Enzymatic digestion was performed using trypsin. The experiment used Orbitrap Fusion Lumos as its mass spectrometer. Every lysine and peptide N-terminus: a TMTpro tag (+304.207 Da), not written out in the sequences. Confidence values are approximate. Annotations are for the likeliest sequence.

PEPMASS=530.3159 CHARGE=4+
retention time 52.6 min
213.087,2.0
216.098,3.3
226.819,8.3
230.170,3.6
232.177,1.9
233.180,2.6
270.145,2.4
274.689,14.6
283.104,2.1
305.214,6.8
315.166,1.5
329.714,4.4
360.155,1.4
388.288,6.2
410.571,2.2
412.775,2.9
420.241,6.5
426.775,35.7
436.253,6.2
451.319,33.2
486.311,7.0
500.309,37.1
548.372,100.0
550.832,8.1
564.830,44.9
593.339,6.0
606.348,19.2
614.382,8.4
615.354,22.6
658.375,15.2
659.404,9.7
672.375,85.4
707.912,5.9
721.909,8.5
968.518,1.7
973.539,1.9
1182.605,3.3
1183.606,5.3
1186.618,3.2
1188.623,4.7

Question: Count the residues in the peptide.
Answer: 10 residues long.

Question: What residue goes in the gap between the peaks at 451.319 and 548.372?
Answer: Delta = 97.053; match: proline (P) (residue mass 97.053).

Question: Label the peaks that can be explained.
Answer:
  216.098 internal-TN
  274.689 y2²⁺
  305.214 whole tag
  315.166 internal-TNV
  420.241 b1
  426.775 b2²⁺
  451.319 y1
  500.309 b3²⁺
  548.372 y2
  564.830 b4²⁺
  606.348 b5-H2O²⁺
  615.354 b5²⁺
  659.404 y3-NH3
  672.375 b6²⁺
  721.909 b7²⁺

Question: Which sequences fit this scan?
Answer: DKFETNVQPK [99%]